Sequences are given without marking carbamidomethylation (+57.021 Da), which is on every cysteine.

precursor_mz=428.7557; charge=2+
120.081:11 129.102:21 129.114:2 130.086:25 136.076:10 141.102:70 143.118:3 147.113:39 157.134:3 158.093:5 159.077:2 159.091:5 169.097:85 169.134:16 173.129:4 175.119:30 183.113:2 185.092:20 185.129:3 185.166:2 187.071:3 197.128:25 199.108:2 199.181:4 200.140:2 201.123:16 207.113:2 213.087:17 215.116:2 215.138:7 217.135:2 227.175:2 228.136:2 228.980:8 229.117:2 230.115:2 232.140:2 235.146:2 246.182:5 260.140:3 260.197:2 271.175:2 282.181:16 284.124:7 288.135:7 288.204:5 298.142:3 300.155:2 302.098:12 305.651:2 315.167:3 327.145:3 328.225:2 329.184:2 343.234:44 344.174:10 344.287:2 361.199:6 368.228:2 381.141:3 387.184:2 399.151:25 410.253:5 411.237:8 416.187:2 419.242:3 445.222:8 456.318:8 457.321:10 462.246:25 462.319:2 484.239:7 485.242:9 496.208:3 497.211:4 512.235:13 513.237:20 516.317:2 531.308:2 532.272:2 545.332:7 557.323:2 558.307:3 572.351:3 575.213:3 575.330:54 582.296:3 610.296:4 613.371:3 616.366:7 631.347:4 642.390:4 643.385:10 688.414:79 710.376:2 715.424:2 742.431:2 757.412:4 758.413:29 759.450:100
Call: PAIITWR
P(correct): 99%
Formula: C41H65N11O9
Theoretical neutral mass: 855.4967 Da
Bond coverage: 6 of 6
Neutral mass: 855.497 Da
Order not shown by the fragments: none
Peaks accounted for:
  129.114 R immonium
  141.102 a2
  157.134 int(AI-CO)
  158.093 y1-NH3
  159.091 W immonium
  169.097 b2
  175.119 y1
  185.129 int(AI)
  197.128 int(IT-H2O)
  199.181 int(II-CO)
  215.138 int(IT)
  227.175 int(II)
  260.140 int(TW-CO)
  282.181 b3
  288.135 int(TW)
  328.225 int(IIT)
  344.174 y2-NH3
  361.199 y2
  445.222 y3-NH3
  462.246 y3
  557.323 y4-H2O
  558.307 y4-NH3
  575.330 y4
  688.414 y5
  742.431 y6-NH3
  759.450 y6

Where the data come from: Recorded for this sample: organism: Metallosphaera javensis; material: whole cells; treatment: none (host monoculture). Protease used: trypsin. Note that the data were acquired on Orbitrap Exploris 480 with HCD fragmentation.